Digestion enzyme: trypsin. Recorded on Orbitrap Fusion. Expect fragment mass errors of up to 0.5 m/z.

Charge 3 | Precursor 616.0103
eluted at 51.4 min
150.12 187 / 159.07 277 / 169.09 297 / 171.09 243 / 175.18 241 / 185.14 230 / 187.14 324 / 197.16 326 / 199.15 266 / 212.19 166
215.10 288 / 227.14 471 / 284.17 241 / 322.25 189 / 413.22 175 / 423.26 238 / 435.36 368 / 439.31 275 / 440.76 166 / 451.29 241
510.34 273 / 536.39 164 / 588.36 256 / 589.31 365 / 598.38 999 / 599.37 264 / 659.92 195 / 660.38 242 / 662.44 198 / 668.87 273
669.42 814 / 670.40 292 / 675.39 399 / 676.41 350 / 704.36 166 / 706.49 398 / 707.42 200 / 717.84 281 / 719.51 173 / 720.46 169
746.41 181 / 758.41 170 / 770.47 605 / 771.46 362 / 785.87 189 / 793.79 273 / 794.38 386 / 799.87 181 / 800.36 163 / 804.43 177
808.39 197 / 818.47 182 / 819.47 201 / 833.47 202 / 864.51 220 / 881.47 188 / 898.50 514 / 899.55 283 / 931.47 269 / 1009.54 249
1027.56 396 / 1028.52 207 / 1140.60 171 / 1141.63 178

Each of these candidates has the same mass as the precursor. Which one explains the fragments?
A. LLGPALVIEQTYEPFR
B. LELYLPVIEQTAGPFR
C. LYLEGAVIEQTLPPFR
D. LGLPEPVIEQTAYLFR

D; LGLPEPVIEQTAYLFR. Count of matched b and y ions: 4 for A, 2 for B, 4 for C and 15 for D.

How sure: confident
Fragment assignments: 598.38: y4; 669.42: y5; 770.47: y6; 898.50: y7; 706.49: b7 or b13^2+; 1027.56: y8; 435.36: y3; 589.31: b11^2+; 771.46: y6 isotope; 670.40: y5 isotope; 899.55: y7 isotope; 510.34: b5; 668.87: y11^2+; 599.37: y4 isotope; 1009.54: y8-18; 171.09: b2; 175.18: y1; 284.17: b3; 1028.52: y8 isotope; 819.47: b8; 322.25: y2; 881.47: y7-17; 1140.60: y9